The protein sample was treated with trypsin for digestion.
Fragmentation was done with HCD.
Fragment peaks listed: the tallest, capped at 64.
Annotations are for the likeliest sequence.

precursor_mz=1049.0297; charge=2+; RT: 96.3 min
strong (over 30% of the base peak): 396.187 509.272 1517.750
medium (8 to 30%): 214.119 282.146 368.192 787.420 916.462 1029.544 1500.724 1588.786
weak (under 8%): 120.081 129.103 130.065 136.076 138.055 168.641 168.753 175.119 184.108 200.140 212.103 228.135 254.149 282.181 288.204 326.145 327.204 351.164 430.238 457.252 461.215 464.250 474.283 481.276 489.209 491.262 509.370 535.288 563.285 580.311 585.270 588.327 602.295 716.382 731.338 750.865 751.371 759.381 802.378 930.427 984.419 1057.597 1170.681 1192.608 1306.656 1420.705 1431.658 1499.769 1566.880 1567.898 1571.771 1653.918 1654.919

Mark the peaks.
ion	m/z
y1+ +R	175.12
y2+ +L	288.20
y3+ +W	474.28
y4+ +N	588.33
y5+ +Q	716.38
y6+ +A	787.42
y7+ +E	916.46
y8+ +I	1029.54
y9+ +Y	1192.61
y10+ +N	1306.66
y11+ +N	1420.71
y12+ +P	1517.75
y12++	759.38
y13+ +A	1588.79
b3+ +[Gln->pyro-Glu]-QAV	282.15
b4+ +N	396.19
b5+ +L	509.27
b6+ +A	580.31
y3-NH3+	457.25
y12-NH3+	1500.72
y12-NH3++	750.87
y13-NH3+	1571.77
b5-H2O+	491.26
b6-NH3+	563.29
a3+	254.15
a4+	368.19
a5+	481.28
PN-CO internal	184.11
NL-CO internal	200.14
PN internal	212.10
VN internal	214.12
NL internal	228.14
LAP internal	282.18
PNN internal	326.15
VNL internal	327.20
PNNY internal	489.21
PNNYI internal	602.30
PNNYIE internal	731.34
Y immonium	136.08
y12-NH3++ 13C	751.37

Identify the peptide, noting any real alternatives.
[Gln->pyro-Glu]-QAVNLAPNNYIEAQNWLR
Est. probability: 99%
Alternatives: nothing close

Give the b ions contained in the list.
b3, b4, b5 and b6.